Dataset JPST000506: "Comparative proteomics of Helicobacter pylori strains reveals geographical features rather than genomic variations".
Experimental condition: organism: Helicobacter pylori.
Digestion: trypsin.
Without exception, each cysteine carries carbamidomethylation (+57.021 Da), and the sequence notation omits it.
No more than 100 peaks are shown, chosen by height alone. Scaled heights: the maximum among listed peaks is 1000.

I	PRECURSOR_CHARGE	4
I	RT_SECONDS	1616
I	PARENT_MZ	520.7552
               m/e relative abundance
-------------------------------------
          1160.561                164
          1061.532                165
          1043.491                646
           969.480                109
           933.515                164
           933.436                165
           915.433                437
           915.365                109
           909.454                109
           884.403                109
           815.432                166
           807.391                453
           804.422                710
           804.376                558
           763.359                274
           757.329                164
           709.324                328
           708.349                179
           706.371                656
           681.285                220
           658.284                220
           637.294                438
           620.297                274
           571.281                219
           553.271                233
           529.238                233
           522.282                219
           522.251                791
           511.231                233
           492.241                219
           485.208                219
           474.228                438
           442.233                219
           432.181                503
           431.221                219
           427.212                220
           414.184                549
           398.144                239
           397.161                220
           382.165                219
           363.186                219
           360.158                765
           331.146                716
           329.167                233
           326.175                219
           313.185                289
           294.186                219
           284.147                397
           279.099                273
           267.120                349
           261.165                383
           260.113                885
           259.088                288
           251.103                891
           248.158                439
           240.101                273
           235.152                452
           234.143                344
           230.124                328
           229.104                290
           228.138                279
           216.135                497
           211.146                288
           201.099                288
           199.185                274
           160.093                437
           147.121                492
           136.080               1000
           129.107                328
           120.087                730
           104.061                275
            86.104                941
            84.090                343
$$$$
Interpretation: MQATPLDYVQEPSKEESK
Match confidence: very strong
Modified residues: none
Monoisotopic mass: 2078.9830 Da
Mass error: +4.2 ppm
Cleavages seen: 13 of 17
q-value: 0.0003
Source protein: NADH-quinone oxidoreductase subunit I (nuoI, Q9ZJV9)
Measured neutral mass: 2078.992 Da
Order not fixed by the main ion series: M1-Q2, L6-D7, P12-S13, S17-K18
Ions assigned: 216.135 (y2-H2O) | 234.143 (y2) | 260.113 (b2) | 313.185 (PSK internal) | 331.146 (b3) | 363.186 (y3) | 414.184 (b4-H2O) | 427.212 (TPLD internal) | 432.181 (b4) | 442.233 (EPSK internal) | 474.228 (y4-H2O) | 492.241 (y4) | 511.231 (b5-H2O) | 529.238 (b5) | 620.297 (y5) | 757.329 (b7) | 804.422 (y7) | 915.433 (y8-H2O) | 933.436 (y8) | 1043.491 (y9-H2O) | 1061.532 (y9) | 1160.561 (y10)